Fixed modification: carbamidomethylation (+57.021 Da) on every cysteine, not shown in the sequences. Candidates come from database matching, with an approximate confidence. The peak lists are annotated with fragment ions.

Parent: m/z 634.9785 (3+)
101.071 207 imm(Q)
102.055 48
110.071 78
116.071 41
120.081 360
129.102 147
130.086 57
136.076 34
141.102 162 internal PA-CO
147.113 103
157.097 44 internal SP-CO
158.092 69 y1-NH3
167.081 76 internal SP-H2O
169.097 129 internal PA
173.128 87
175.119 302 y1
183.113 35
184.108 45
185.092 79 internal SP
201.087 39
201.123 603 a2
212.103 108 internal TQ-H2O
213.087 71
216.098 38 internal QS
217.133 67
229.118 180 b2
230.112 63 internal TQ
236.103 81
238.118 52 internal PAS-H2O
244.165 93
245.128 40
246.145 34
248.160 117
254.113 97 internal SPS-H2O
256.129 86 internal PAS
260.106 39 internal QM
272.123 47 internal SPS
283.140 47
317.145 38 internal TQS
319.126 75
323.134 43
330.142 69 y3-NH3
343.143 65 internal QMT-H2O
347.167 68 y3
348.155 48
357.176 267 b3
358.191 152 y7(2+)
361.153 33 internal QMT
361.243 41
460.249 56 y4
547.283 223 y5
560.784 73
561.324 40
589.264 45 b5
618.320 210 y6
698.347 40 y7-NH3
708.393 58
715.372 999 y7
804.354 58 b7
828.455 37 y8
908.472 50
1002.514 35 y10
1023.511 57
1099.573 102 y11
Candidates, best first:
* DIQMTQSPSSLPASLGDR (high)
Molecular formula: C78H131N23O30S; Share of listed intensity explained: 70%; Backbone bonds with an ion: 12 of 17; Precursor neutral mass: 1901.914 Da; Specificity: one end was not made by the enzyme

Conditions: The sample was taken from Rattus norvegicus. Recorded for this sample: method: nanoLC-MS/MS, data-dependent acquisition, label-free. For digestion, trypsin was used.